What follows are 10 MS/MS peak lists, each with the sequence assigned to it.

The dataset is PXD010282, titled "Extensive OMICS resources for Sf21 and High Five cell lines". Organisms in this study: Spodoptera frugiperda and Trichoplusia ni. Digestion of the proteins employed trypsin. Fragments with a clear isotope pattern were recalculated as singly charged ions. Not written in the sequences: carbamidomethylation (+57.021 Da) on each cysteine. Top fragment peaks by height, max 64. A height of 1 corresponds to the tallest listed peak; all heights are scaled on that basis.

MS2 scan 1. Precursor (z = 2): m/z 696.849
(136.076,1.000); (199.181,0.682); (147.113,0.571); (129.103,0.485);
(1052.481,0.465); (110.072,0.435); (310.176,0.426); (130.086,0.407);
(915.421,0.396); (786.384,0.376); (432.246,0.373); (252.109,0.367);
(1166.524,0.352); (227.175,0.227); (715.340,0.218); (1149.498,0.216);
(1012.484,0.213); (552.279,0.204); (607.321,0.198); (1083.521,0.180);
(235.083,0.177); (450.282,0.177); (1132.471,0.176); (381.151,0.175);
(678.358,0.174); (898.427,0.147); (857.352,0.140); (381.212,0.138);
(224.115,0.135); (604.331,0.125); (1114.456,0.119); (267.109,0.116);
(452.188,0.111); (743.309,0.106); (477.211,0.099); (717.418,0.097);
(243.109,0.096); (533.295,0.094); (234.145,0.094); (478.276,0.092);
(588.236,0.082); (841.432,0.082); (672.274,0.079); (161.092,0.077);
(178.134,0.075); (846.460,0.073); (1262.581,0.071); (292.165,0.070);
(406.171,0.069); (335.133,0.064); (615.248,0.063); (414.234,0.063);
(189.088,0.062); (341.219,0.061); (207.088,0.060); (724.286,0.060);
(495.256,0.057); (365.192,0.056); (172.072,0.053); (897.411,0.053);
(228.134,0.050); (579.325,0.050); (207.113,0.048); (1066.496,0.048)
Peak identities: 136.076 -> Imm-Y, 199.181 -> a2, 147.113 -> y1, 129.103 -> y1-H2O, 1052.481 -> y9, 110.072 -> Imm-H, 310.176 -> y2, 130.086 -> y1-NH3, 915.421 -> y8, 786.384 -> y7, 252.109 -> int. NH, 1166.524 -> y10, 227.175 -> b2, 715.340 -> y6, 1149.498 -> y10-NH3, 1012.484 -> b9, 552.279 -> y5, 607.321 -> b5, 1083.521 -> b10, 450.282 -> a4, 381.151 -> int. NHE, 678.358 -> b6, 381.212 -> y3, 224.115 -> int. NH-CO, 267.109 -> int. HE, 452.188 -> int. NHEA, 243.109 -> int. GNA, 478.276 -> b4, 1262.581 -> y11-NH3, 292.165 -> y2-H2O, 406.171 -> int. AYGN, 335.133 -> int. YGN, 341.219 -> b3, 495.256 -> y4, 365.192 -> int. INH, 172.072 -> int. GN, 897.411 -> y8-H2O, 228.134 -> int. IN, 579.325 -> a5, 1066.496 -> b10-NH3
Ranked matches:
  IINHEAYGNAYK (0.99)
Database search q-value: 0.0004

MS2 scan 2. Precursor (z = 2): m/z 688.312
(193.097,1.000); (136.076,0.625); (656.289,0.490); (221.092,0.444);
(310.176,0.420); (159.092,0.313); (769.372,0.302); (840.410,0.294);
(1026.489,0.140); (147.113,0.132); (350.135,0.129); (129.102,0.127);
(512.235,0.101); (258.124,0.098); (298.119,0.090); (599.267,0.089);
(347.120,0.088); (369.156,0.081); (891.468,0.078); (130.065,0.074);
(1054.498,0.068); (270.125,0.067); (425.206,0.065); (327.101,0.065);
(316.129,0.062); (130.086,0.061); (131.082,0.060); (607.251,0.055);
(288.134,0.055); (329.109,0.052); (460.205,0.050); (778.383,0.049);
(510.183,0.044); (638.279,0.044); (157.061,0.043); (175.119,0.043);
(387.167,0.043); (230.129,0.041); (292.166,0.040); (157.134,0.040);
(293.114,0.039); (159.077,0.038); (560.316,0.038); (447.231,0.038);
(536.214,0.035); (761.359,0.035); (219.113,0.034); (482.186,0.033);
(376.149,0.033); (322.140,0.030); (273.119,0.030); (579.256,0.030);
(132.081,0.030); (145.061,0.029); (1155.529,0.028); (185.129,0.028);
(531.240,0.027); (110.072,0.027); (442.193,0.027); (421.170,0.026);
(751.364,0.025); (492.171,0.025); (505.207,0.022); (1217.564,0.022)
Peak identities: 193.097 -> a2, 136.076 -> Imm-Y, 656.289 -> y6, 221.092 -> b2, 310.176 -> y2, 159.092 -> Imm-W, 769.372 -> y7, 840.410 -> y8, 1026.489 -> y9, 147.113 -> y1, 350.135 -> b3, 129.102 -> y1-H2O, 512.235 -> y4, 258.124 -> int. WA, 298.119 -> int. EW-H2O, 599.267 -> y5, 347.120 -> int. GSSD, 369.156 -> int. EWA-H2O, 425.206 -> y3, 316.129 -> int. EW, 130.086 -> y1-NH3, 607.251 -> b5, 288.134 -> int. EW-CO, 638.279 -> y6-H2O, 387.167 -> int. EWA, 230.129 -> int. WA-CO, 292.166 -> y2-H2O, 157.134 -> int. AI-CO, 293.114 -> int. YE, 536.214 -> b4, 322.140 -> a3, 579.256 -> a5, 145.061 -> int. GS, 1155.529 -> y10, 185.129 -> int. AI, 751.364 -> y7-H2O
Ranked matches:
  GYEWAIGSSDYK (0.99)
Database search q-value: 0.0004

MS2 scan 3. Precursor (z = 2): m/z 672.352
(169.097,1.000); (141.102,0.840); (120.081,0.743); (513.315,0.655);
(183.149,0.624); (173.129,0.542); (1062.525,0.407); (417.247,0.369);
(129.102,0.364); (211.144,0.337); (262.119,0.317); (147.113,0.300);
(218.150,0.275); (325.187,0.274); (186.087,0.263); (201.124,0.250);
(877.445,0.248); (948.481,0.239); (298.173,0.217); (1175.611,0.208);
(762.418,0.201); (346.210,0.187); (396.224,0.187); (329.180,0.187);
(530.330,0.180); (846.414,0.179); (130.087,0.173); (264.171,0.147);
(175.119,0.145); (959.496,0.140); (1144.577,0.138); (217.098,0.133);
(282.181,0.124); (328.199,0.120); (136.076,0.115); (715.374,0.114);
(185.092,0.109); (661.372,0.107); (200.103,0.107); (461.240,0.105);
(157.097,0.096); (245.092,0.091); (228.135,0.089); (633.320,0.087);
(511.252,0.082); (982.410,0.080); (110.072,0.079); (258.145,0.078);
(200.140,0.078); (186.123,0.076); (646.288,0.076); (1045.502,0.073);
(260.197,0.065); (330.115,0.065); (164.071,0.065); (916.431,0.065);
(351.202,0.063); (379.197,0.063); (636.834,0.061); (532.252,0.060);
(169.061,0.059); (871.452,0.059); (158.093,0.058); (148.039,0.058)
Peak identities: 169.097 -> b2, 141.102 -> a2, 183.149 -> int. PL-CO, 1062.525 -> y10, 417.247 -> y4, 129.102 -> y1-H2O, 211.144 -> int. PL, 147.113 -> y1, 218.150 -> y2, 325.187 -> int. PLN, 186.087 -> int. NA, 201.124 -> y2-NH3, 877.445 -> y8, 948.481 -> y9, 1175.611 -> y11, 762.418 -> y7, 346.210 -> y3, 396.224 -> b4, 329.180 -> y3-NH3, 530.330 -> y5, 130.087 -> y1-NH3, 264.171 -> b3-H2O, 282.181 -> b3, 328.199 -> y3-H2O, 661.372 -> y6, 200.103 -> int. AQ, 228.135 -> int. LN, 511.252 -> int. PLNAD, 200.140 -> y2-H2O, 1045.502 -> y10-NH3, 379.197 -> b4-NH3, 636.834 -> y12^2+, 158.093 -> int. NA-CO
Ranked matches:
  APLNADTMLAQAK (0.99)
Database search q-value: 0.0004

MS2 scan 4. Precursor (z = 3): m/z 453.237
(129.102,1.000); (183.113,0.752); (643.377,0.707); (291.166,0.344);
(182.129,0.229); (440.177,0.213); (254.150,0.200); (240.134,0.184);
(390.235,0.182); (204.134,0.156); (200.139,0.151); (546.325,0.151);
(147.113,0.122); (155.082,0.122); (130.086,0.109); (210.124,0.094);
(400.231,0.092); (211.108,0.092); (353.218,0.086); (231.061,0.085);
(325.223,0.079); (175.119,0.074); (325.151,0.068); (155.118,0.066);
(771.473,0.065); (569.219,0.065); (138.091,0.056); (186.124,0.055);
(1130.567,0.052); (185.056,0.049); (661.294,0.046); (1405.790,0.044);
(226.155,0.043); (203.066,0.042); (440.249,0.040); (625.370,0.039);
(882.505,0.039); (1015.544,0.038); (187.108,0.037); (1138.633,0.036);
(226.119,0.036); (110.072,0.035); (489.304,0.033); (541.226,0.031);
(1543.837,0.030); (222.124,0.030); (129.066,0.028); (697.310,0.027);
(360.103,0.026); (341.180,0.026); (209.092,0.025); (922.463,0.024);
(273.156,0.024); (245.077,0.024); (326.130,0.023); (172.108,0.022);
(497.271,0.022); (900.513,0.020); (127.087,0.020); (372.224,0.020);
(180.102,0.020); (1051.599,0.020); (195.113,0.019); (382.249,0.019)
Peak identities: 129.102 -> y1-H2O, 643.377 -> y7, 291.166 -> y3, 440.177 -> b4-H2O, 254.150 -> int. PGV, 390.235 -> y4, 204.134 -> y2, 200.139 -> a2, 546.325 -> y6, 147.113 -> y1, 155.082 -> int. PG, 130.086 -> y1-NH3, 210.124 -> b2-H2O, 211.108 -> b2-NH3, 353.218 -> int. PGVV, 231.061 -> int. DD, 325.151 -> b3-H2O, 771.473 -> y8, 569.219 -> b5-H2O, 186.124 -> y2-H2O, 1130.567 -> y11, 226.155 -> int. KP, 203.066 -> int. DD-CO, 440.249 -> int. PGVVS, 625.370 -> y7-H2O, 882.505 -> y9-H2O, 1015.544 -> y10, 187.108 -> y2-NH3, 489.304 -> y5, 697.310 -> b6-H2O, 360.103 -> int. DDE, 273.156 -> y3-H2O, 245.077 -> int. DE, 497.271 -> int. PGVVSG, 900.513 -> y9, 127.087 -> int. PG-CO, 372.224 -> y4-H2O
Ranked matches:
  QVDDEKPGVVSGK (0.99)
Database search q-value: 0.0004

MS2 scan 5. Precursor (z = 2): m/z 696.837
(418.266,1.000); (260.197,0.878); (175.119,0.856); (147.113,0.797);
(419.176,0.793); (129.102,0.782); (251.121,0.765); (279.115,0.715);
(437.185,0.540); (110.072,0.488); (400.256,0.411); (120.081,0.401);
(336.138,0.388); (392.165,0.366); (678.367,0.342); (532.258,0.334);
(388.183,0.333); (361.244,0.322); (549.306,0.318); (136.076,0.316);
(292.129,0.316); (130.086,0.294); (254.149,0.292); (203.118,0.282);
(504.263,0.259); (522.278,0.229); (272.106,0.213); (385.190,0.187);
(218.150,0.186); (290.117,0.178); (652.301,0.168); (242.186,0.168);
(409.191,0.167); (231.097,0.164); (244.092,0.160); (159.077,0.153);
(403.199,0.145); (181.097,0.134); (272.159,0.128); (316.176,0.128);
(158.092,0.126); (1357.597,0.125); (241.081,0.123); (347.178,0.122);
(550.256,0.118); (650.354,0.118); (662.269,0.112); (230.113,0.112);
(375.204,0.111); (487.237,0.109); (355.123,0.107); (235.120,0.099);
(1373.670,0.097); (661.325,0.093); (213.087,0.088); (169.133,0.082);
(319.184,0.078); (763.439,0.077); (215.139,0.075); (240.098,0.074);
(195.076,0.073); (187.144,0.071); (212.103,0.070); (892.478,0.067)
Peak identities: 418.266 -> y4, 147.113 -> y1, 129.102 -> y1-H2O, 400.256 -> y4-H2O, 549.306 -> y5, 130.086 -> y1-NH3, 254.149 -> int. TVA-H2O, 218.150 -> y2, 403.199 -> int. MTVA, 272.159 -> int. TVA, 241.081 -> b2-NH3, 650.354 -> y6, 230.113 -> a2, 355.123 -> b3-NH3, 763.439 -> y7, 240.098 -> b2-H2O, 892.478 -> y8
Ranked matches:
  QENEELTMTVAK (0.99)
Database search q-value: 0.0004

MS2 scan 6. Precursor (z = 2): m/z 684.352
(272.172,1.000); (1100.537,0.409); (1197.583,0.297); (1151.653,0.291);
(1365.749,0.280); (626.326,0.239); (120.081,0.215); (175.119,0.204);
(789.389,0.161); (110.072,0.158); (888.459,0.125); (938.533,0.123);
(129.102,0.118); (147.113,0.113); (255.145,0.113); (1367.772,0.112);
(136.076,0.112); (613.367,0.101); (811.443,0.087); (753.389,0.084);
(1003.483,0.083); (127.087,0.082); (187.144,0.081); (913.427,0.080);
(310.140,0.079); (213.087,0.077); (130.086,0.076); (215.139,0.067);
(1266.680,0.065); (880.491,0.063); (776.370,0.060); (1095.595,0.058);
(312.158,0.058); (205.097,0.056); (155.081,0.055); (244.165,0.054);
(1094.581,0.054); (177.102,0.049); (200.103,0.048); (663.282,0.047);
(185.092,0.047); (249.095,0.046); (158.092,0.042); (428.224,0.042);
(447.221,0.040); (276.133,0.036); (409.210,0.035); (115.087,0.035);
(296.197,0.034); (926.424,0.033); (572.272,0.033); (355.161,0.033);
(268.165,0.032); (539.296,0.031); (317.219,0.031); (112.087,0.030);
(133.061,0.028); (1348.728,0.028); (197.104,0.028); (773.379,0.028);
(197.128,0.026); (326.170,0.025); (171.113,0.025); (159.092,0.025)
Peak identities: 272.172 -> y2, 1100.537 -> y9, 1197.583 -> y10, 626.326 -> y5, 175.119 -> y1, 789.389 -> y6, 888.459 -> y7, 255.145 -> y2-NH3, 136.076 -> Imm-Y, 1003.483 -> y8, 127.087 -> int. GP-CO, 310.140 -> int. PPD, 213.087 -> int. PD, 312.158 -> int. PDV, 155.081 -> int. GP, 185.092 -> int. PD-CO, 158.092 -> y1-NH3, 409.210 -> int. PPDV, 572.272 -> int. PPDVY, 355.161 -> int. PQE, 268.165 -> b3, 112.087 -> Imm-R-NH3, 171.113 -> b2
Ranked matches:
  LGPPDVYPQEPR (0.99)
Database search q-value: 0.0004

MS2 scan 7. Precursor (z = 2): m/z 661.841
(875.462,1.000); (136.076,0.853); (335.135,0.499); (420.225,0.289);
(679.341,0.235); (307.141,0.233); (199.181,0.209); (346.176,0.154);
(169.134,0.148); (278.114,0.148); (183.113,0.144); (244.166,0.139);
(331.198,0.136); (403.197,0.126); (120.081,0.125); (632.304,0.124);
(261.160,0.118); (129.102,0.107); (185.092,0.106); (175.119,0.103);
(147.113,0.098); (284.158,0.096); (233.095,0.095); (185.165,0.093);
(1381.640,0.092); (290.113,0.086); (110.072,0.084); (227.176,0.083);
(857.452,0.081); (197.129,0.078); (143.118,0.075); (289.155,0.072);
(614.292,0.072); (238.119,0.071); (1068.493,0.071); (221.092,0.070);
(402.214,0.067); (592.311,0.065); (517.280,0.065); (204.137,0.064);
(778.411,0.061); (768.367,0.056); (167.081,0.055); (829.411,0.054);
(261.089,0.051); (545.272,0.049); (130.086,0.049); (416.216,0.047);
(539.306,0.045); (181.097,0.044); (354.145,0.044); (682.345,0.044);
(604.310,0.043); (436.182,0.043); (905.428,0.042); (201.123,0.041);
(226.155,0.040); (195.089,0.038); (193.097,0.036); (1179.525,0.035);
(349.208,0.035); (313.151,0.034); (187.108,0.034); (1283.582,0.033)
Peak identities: 875.462 -> y9, 136.076 -> Imm-Y, 335.135 -> b4, 679.341 -> y7, 307.141 -> a4, 169.134 -> int. PV-CO, 278.114 -> b3, 244.166 -> y2, 331.198 -> y3, 120.081 -> Imm-F, 129.102 -> y1-H2O, 185.092 -> int. SP, 147.113 -> y1, 857.452 -> y9-H2O, 197.129 -> int. PV, 221.092 -> int. GY, 592.311 -> y6, 517.280 -> y5-H2O, 778.411 -> y8, 167.081 -> int. SP-H2O, 545.272 -> b6, 130.086 -> y1-NH3, 226.155 -> y2-H2O, 193.097 -> int. GY-CO, 187.108 -> int. VS
Ranked matches:
  GGYGIPVSGGFSPK (0.99)
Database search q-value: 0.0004

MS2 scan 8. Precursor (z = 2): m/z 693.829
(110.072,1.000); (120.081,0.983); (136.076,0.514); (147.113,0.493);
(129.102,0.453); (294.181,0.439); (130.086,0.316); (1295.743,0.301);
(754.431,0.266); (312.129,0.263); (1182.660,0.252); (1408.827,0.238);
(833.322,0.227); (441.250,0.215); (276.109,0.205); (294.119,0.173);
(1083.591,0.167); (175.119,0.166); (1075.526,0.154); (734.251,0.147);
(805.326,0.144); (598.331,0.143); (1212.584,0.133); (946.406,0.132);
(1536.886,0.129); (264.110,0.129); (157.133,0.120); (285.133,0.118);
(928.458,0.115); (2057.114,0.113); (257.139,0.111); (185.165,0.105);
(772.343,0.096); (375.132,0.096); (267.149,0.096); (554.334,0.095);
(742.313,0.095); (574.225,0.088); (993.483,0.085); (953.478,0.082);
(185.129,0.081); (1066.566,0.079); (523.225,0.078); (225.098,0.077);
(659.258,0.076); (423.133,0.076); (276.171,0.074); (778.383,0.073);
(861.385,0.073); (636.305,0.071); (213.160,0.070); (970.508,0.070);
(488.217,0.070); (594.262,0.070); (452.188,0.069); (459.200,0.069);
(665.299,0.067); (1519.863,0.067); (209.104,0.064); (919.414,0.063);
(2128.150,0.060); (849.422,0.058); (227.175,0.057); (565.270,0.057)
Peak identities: 110.072 -> Imm-H, 120.081 -> Imm-F, 147.113 -> y1, 129.102 -> y1-H2O, 294.181 -> y2, 130.086 -> y1-NH3, 312.129 -> b3, 833.322 -> b7, 441.250 -> y3, 294.119 -> b3-H2O, 1075.526 -> y8, 734.251 -> b6, 805.326 -> a7, 1212.584 -> y9, 946.406 -> b8, 285.133 -> int. HF, 928.458 -> y7, 257.139 -> int. HF-CO, 185.165 -> int. VL-CO, 375.132 -> int. DCV, 554.334 -> y4, 574.225 -> b5, 225.098 -> int. SH, 423.133 -> int. FDC, 276.171 -> y2-H2O, 213.160 -> int. VL, 488.217 -> int. DCVL, 459.200 -> b4
Ranked matches:
  SSHFDCVLFFK (0.99)
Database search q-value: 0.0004

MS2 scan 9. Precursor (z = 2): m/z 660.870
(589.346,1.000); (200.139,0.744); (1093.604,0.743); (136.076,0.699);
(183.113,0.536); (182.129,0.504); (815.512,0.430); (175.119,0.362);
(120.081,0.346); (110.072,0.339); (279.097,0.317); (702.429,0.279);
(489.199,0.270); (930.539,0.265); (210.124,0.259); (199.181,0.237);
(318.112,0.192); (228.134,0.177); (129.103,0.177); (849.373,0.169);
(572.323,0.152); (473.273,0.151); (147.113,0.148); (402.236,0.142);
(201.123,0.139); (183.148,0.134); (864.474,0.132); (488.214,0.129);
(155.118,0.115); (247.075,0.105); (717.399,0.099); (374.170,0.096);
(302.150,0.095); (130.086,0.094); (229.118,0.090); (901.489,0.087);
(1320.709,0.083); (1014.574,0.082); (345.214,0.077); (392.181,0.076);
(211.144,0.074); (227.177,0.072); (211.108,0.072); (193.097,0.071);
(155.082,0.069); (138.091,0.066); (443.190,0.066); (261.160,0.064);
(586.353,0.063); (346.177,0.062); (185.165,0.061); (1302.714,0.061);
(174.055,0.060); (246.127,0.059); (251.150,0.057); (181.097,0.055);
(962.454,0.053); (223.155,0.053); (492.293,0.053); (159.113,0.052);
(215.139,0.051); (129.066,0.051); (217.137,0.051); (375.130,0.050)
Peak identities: 589.346 -> y5, 200.139 -> a2, 1093.604 -> y9, 136.076 -> Imm-Y, 815.512 -> y7, 175.119 -> y1, 120.081 -> Imm-F, 279.097 -> int. YD, 702.429 -> y6, 489.199 -> b4-NH3, 930.539 -> y8, 210.124 -> b2-H2O, 199.181 -> int. LL-CO, 228.134 -> b2, 572.323 -> y5-NH3, 201.123 -> int. DL-CO, 183.148 -> int. LP-CO, 488.214 -> b4-H2O, 374.170 -> b3-NH3, 302.150 -> int. PGF, 229.118 -> int. DL, 392.181 -> int. YDL, 211.144 -> int. LP, 227.177 -> int. LL, 211.108 -> b2-NH3, 155.082 -> int. PG, 261.160 -> int. FI, 492.293 -> y4
Ranked matches:
  QVYDLLPGFIR (0.99)
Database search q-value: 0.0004

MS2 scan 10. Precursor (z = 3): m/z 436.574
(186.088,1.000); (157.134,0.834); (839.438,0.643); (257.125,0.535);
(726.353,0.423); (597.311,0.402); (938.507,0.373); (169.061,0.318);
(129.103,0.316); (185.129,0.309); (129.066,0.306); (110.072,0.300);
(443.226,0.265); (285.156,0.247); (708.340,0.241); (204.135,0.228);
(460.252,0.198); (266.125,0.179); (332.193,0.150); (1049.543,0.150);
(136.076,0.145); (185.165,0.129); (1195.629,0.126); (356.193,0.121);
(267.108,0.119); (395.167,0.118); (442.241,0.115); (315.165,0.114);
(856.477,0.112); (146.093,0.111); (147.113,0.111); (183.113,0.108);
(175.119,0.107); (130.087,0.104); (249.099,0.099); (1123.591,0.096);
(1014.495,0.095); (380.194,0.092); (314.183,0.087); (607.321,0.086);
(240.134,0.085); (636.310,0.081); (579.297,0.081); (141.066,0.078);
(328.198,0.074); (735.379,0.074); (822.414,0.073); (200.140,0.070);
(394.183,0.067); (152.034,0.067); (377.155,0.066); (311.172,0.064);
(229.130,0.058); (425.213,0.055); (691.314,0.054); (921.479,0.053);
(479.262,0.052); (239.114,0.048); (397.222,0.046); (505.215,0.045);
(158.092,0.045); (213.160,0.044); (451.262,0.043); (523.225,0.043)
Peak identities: 186.088 -> int. GQ, 157.134 -> a2, 839.438 -> y7, 257.125 -> int. QQ, 726.353 -> y6, 597.311 -> y5, 938.507 -> y8, 129.103 -> y1-H2O, 185.129 -> b2, 129.066 -> int. AG, 110.072 -> Imm-H, 443.226 -> y4-NH3, 285.156 -> int. GQV, 708.340 -> y6-H2O, 204.135 -> y2, 460.252 -> y4, 266.125 -> int. HQ, 332.193 -> y3, 1049.543 -> y9-NH3, 185.165 -> int. VI-CO, 356.193 -> y9^3+, 267.108 -> int. EH, 395.167 -> int. EHQ, 442.241 -> y4-H2O, 315.165 -> y3-NH3, 147.113 -> y1, 130.087 -> y1-NH3, 249.099 -> int. EH-H2O, 1123.591 -> y10, 380.194 -> int. IEH, 314.183 -> y3-H2O, 822.414 -> y7-NH3, 394.183 -> int. HQQ, 377.155 -> int. EHQ-H2O, 229.130 -> int. QQ-CO, 921.479 -> y8-NH3, 479.262 -> int. VIEH, 239.114 -> int. EH-CO, 158.092 -> int. GQ-CO, 213.160 -> int. VI, 451.262 -> b5-H2O, 523.225 -> int. EHQQ
Ranked matches:
  LAGQVIEHQQGK (0.99)
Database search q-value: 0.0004